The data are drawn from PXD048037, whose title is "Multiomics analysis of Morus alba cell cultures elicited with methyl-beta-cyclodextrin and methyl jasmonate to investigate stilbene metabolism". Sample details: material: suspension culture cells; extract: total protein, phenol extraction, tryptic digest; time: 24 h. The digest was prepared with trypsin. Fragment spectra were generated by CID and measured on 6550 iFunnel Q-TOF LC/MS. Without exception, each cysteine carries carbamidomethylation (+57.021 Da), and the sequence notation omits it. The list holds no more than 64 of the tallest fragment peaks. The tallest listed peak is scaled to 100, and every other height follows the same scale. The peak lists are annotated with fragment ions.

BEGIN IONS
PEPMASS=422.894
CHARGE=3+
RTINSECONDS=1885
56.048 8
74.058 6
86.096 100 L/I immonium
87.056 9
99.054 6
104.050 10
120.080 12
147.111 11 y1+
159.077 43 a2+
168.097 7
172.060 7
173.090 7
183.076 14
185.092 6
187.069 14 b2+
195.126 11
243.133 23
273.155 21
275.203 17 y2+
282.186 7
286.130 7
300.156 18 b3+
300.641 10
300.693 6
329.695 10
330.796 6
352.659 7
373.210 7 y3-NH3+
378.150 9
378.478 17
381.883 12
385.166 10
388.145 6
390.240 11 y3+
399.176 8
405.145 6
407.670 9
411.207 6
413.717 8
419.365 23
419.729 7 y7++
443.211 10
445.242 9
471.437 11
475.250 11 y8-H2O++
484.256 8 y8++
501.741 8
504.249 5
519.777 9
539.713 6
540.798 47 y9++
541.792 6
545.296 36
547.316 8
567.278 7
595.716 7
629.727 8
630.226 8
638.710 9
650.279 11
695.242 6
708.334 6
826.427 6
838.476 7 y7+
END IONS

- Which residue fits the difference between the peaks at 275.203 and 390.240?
  Difference 115.037, in line with aspartate (D) (residue mass 115.027).

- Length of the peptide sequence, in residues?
  11 amino acid residues.

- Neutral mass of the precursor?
  The expression (m/z − 1.00728) × 3 evaluates to 1265.660 Da.

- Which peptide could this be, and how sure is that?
  * DAIEATYIDKK [fairly high]

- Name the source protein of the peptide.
  40S ribosomal protein S11 (L484_008524, W9S011, Morus notabilis), residues 103 to 113.

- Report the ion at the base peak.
  m/z 86.096 = L/I immonium; the immonium ion of leucine or isoleucine.